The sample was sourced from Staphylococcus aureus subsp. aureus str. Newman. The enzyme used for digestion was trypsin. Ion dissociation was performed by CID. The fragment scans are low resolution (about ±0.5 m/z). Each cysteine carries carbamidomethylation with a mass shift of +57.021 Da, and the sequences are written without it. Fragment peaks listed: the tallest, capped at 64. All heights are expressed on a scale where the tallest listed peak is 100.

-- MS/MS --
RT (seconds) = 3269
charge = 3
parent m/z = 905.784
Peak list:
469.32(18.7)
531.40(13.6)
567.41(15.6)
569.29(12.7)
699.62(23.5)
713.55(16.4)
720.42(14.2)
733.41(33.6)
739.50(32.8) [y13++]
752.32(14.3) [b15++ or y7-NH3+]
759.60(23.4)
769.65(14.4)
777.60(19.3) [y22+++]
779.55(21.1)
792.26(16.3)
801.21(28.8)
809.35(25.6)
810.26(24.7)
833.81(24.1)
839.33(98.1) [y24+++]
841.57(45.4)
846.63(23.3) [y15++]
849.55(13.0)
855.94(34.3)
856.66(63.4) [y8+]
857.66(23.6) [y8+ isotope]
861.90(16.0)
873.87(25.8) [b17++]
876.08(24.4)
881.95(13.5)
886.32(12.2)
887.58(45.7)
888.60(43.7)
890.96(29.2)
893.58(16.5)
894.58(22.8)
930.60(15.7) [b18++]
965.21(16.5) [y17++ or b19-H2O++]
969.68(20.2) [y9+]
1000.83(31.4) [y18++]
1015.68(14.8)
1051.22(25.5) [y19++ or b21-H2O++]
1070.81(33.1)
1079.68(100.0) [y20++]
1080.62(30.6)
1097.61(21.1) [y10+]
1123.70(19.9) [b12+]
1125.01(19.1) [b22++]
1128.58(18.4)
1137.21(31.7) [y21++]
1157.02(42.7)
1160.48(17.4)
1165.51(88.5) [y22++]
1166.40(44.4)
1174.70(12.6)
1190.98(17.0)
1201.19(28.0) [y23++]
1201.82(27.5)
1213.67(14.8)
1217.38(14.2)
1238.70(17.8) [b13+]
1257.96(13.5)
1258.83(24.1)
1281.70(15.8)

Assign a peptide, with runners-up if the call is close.
1. AENAGDGTATK[+8.0142]VDK[+8.0142]EDQISATEAIEK[+8.0142]: 0.99

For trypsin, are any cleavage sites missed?
None present.

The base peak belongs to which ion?
m/z 1079.68 is labelled y20++, which refers to the last 20 residues (GTATKVDKEDQISATEAIEK), charge 2+.

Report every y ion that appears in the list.
y8, y9, y10, y13, y15, y18, y20, y21, y22, y23 and y24.